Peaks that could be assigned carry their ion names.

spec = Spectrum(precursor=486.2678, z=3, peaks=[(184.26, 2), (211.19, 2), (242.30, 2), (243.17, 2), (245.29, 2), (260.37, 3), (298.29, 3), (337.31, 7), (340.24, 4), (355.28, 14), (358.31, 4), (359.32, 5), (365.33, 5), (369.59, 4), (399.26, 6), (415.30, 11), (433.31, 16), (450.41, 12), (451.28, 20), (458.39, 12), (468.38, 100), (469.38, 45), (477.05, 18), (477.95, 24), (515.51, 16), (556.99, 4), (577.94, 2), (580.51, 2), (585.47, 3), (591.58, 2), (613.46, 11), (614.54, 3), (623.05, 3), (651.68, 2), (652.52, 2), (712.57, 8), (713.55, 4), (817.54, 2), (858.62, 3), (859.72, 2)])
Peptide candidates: unknown

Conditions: Biological source: Arabidopsis thaliana. The digestion used trypsin. The mass spectrometer was LTQ Orbitrap Velos. The fragment scans are low resolution (about ±0.5 m/z).